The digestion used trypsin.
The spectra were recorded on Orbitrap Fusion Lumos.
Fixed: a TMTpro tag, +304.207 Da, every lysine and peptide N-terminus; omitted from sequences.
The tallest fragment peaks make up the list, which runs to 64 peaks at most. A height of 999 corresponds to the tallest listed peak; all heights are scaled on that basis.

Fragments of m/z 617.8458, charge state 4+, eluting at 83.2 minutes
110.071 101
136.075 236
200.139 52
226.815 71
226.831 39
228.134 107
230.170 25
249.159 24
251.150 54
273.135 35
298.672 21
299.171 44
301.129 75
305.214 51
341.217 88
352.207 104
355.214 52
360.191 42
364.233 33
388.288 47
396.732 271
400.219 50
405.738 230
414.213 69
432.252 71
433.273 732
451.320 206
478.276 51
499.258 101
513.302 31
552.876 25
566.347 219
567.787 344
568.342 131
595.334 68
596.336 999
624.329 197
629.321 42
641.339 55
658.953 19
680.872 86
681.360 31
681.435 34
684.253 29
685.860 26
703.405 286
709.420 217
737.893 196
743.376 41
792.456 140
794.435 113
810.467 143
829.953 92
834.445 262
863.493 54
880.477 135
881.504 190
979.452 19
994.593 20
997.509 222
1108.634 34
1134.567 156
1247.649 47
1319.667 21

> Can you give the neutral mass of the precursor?
Multiplying (m/z − 1.00728) by 4 gives a neutral mass of 2467.354 Da.

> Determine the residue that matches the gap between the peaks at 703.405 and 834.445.
A difference of 131.040 is observed; it matches methionine (M), residue mass 131.040.

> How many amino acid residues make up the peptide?
Length: 15 residues.

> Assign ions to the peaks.
596.336 = b2+ | 433.273 = b1+ | 567.787 = y6++ | 703.405 = y3+ | 834.445 = y4+ | 136.075 = Imm-Y | 997.509 = y5+ | 566.347 = y2+ | 709.420 = b3+ | 451.320 = y1+ | 624.329 = y7++ | 737.893 = y9++ | 881.504 = b5+ | 1134.567 = y6+ | 810.467 = b4+ | 792.456 = b4-H2O+ | 880.477 = y12++ | 568.342 = a2+ | 794.435 = y10++ | 228.134 = int. LN | 352.207 = y3++ | 499.258 = y5++ | 110.071 = Imm-H | 829.953 = y11++ | 341.217 = int. LNI | 680.872 = y8++ | 301.129 = int. HY | 414.213 = int. IHY | 251.150 = int. IH | 863.493 = b5-H2O+ | 200.139 = int. LN-CO | 478.276 = int. NIIH | 305.214 = tag ion | 400.219 = int. TALN | 1247.649 = y7+ | 299.171 = int. ALN | 273.135 = int. HY-CO | 1108.634 = b7+ | 364.233 = int. IIH | 994.593 = b6+

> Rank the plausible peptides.
QYITALNIIHYMHDK, probability 99%